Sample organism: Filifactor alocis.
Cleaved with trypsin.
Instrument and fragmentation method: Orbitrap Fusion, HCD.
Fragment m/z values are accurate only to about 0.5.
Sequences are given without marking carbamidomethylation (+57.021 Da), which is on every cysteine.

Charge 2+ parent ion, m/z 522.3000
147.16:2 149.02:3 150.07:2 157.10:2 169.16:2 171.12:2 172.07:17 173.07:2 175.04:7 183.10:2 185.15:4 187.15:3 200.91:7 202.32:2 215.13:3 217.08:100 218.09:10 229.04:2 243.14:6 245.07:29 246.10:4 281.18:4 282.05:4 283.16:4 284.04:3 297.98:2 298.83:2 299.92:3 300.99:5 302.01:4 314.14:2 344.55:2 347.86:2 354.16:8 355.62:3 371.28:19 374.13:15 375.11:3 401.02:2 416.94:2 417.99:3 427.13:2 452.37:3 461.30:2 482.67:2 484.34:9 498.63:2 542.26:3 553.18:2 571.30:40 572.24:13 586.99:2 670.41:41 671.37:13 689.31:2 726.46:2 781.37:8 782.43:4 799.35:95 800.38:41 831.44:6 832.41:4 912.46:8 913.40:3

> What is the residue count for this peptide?
Residues: 9.

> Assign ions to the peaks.
175.04 -> y1, 371.28 -> y3, 484.34 -> y4, 571.30 -> y5, 670.41 -> y6, 799.35 -> y7, 912.46 -> y8, 245.07 -> b2, 374.13 -> b3, 157.10 -> y1-H2O, 354.16 -> y3-NH3, 781.37 -> y7-H2O, 542.26 -> b5-H2O, 217.08 -> a2, 375.11 -> b3 isotope, 572.24 -> y5 isotope, 671.37 -> y6 isotope, 800.38 -> y7 isotope, 913.40 -> y8 isotope

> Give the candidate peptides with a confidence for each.
MIEVSIPVR (confidence 0.99)

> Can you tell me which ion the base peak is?
The identity of the m/z 217.08 peak is a2: the first 2 residues (MI), charge 1+, minus CO.

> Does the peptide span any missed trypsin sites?
It has none.

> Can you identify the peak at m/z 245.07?
m/z 245.07 corresponds to b2, i.e. the first 2 residues (MI), charge 1+.

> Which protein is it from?
Glutamate dehydrogenase (gluD, D6GU59), residues 38 to 46.